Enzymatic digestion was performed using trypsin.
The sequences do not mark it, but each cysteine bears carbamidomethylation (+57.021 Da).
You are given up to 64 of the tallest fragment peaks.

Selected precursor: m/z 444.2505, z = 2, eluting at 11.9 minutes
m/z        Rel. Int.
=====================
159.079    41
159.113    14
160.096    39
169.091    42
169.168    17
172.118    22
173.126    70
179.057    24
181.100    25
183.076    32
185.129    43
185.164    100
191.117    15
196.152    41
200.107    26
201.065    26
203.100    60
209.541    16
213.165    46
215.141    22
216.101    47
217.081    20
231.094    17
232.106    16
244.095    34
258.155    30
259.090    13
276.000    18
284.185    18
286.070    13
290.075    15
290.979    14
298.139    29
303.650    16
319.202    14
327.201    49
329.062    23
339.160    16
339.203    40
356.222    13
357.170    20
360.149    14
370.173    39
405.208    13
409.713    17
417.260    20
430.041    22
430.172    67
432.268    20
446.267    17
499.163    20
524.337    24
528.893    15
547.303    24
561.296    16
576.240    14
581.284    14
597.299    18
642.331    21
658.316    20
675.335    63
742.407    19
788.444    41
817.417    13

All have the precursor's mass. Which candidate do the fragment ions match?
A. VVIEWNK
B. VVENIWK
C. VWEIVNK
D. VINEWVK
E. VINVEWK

The answer is VINEWVK, option D. Ion types: b and y; matched: 1 for A, 1 for B, 1 for C, 6 for D and 4 for E.

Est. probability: 95%
Fragment ions:
a2 185.164
b3 327.201
y3 432.268
y4 561.296
b5 642.331
y5-NH3 658.316
y5 675.335
y6 788.444